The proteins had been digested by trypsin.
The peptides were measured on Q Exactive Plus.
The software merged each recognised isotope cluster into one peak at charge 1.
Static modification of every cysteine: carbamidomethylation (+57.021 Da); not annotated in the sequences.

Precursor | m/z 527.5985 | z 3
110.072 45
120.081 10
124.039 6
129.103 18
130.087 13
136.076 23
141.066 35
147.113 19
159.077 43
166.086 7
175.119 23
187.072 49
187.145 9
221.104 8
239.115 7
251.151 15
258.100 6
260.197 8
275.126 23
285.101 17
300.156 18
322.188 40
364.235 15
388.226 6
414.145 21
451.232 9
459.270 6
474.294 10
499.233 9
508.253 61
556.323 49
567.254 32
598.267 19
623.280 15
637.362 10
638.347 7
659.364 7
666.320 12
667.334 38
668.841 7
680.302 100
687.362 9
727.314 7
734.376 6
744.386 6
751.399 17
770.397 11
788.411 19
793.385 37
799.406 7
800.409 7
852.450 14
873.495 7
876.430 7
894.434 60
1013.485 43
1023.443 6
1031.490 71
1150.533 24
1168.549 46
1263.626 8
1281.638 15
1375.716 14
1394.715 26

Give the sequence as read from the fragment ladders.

The 3+ precursor at m/z 527.5985 corresponds to a neutral mass of 1579.774 Da.

y series, C-terminal end first, starting from the mass of water plus a proton (19.018):
y1 175.119: +156.101 = R
y2 322.188: +147.069 = F
y3 451.232: +129.044 = E
y4 508.253: +57.021 = G
y5 623.280: +115.027 = D
y6 680.302: +57.022 = G
y7 793.385: +113.083 = L/I
y8 894.434: +101.049 = T
y9 1031.490: +137.056 = H
y10 1168.549: +137.059 = H
y11 1281.638: +113.089 = L/I
y12 1394.715: +113.077 = L/I
What remains between the final y ion and the whole peptide (MH+)? 186.07 = a mass that would fit W, or A + D, or E + G

b series (read from the N-terminus; start 1.007, a proton):
b? 187.072: +186.065 = a mass that would fit W, or A + D, or E + G
b? 300.156: +113.084 = L/I
b? 687.362: +387.206 = a stretch of undetermined residues
b? 788.411: +101.049 = T

Sequence with mass gaps: [186.065]LLHHTLGDGEFR. Mass does not tell L from I, so L stands for either.

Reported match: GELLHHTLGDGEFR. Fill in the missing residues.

- GE: calculated 186.064, observed 186.065
Whole peptide: calculated 1579.774 Da, measured 1579.774.

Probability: 0.99
Fragment assignments: H immonium at 110.072, F immonium at 120.081, a2 at 159.077, y1 at 175.119, b2 at 187.072, internal-HT-H2O at 221.104, internal-HT at 239.115, internal-LH at 251.151, internal-HH at 275.126, b3 at 300.156, y2 at 322.188, internal-LLH at 364.235, y3 at 451.232, y4 at 508.253, y5 at 623.280, a6 at 659.364, y6 at 680.302, b6 at 687.362, b7-H2O at 770.397, b7 at 788.411, y7 at 793.385, y8-H2O at 876.430, y8 at 894.434, y9-H2O at 1013.485, y9 at 1031.490, y10-H2O at 1150.533, y10 at 1168.549, y11-H2O at 1263.626, y11 at 1281.638, y12 at 1394.715